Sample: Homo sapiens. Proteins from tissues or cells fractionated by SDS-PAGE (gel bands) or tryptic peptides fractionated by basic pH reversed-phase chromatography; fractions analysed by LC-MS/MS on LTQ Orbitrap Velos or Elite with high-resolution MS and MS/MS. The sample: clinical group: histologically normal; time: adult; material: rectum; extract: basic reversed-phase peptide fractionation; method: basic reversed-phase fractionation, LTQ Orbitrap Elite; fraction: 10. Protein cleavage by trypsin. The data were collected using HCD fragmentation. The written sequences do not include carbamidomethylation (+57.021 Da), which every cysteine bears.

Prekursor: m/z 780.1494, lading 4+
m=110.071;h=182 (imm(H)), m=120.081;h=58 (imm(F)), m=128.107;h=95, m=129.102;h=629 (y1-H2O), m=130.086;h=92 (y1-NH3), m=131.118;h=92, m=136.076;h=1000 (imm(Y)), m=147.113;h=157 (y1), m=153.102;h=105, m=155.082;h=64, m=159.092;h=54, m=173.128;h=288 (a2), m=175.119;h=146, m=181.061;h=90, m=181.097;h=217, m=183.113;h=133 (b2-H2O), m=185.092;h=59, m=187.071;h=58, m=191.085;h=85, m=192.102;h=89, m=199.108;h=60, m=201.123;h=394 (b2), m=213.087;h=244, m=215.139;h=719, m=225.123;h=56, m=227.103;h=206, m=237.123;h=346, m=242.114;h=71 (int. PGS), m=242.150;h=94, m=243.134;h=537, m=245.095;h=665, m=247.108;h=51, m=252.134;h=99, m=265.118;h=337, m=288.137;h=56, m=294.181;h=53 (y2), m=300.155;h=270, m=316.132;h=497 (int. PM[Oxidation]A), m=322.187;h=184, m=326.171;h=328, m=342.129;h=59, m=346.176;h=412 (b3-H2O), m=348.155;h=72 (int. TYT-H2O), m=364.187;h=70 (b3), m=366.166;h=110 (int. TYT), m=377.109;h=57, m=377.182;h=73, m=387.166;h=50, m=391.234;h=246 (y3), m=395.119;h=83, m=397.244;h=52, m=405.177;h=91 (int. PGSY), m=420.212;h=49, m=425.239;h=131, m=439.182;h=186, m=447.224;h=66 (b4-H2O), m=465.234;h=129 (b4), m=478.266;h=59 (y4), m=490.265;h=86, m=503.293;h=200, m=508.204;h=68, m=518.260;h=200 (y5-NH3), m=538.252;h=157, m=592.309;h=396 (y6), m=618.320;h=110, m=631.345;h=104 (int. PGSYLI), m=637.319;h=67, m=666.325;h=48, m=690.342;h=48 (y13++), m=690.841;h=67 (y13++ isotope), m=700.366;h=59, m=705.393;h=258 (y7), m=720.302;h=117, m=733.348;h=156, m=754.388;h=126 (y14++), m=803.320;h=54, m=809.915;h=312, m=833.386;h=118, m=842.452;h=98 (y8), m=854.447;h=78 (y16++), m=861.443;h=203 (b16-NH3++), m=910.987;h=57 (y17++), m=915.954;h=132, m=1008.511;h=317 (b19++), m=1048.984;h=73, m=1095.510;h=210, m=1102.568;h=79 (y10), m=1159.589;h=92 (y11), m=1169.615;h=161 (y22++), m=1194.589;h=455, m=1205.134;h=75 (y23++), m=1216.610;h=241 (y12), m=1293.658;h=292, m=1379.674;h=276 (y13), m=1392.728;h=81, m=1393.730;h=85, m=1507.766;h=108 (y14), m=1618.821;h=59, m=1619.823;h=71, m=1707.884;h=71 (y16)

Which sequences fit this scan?
VTYTPM[Oxidation]APGSYLISIKYGGPYHIGGSPFK [0.99]